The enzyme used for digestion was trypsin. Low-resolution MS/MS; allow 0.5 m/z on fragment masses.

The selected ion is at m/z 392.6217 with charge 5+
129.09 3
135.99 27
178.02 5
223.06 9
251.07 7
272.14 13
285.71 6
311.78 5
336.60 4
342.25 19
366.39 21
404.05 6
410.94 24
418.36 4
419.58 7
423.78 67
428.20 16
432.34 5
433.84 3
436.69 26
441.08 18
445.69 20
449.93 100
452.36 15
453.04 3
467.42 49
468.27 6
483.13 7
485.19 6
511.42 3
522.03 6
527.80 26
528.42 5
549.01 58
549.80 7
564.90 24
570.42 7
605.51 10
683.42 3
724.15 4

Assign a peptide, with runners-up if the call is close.
#1 YSQKDQLYLHIGLKPR (confidence 99%)

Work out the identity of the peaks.
y2 = 272.14; y5^2 = 285.71; y6 = 683.42; y6^2 = 342.25; y7^2 = 410.94; y8^2 = 467.42; y9^2 = 549.01; y9^3 = 366.39; y10^2 = 605.51; y13^3 = 527.80; b2 = 251.07; b7^2 = 432.34; b12^2 = 724.15; a2 = 223.06; Y immonium = 135.99

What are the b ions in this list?
b2, b7 and b12.

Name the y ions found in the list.
y2, y5, y6, y7, y8, y9, y10 and y13.

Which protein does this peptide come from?
Neuroligin-1 (Nlgn1, Q99K10, Mus musculus), residues 598 to 613; it is shared, with other genes numbering 1.